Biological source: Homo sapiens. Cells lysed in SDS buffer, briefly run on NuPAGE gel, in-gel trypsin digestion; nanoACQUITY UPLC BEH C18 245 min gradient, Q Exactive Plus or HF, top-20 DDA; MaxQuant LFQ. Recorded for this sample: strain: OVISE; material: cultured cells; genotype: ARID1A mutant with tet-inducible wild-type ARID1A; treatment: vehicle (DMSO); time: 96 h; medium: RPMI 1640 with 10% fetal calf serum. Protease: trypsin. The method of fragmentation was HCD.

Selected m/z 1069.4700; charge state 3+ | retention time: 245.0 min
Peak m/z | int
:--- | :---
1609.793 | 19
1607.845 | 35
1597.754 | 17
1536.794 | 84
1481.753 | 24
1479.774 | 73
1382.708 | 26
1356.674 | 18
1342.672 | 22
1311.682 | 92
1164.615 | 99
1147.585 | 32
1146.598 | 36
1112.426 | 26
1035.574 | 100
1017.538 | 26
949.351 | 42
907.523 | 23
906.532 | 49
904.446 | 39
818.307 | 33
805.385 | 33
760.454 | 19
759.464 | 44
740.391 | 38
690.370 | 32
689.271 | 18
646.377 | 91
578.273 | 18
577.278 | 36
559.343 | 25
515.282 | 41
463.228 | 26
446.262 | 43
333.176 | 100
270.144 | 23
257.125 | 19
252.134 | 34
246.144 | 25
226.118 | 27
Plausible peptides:
1) AGQSSEEEMYNN(+0.98)EEAGPAFEEFLSLIGEK 50%
2) AGQSSEEEMYN(+0.98)NEEAGPAFEEFLSLIGEK 35%
3) AGQSSEEEMYNNEEAGPAFEEFLSLIGEK with an M+1 precursor 15%
Neutral mass: 3205.388 Da
Annotated peaks for the leading candidate: AGP internal = 226.118, b(3)+ = 257.125, y(3)+ = 333.176, y(4)+ = 446.262, y(5)+ = 559.343, y(6)+ = 646.377, b(7)+ = 689.271, y(13)++ = 740.391, y(7)+ = 759.464, b(8)+ = 818.307, y(8)+ = 906.532, b(9)+ = 949.351, y(9)+ = 1035.574, b(10)+ = 1112.426, y(10)-H2O+ = 1146.598, y(10)-NH3+ = 1147.585, y(10)+ = 1164.615, y(11)+ = 1311.682, y(12)+ = 1382.708, y(13)+ = 1479.774, y(14)+ = 1536.794, y(15)+ = 1607.845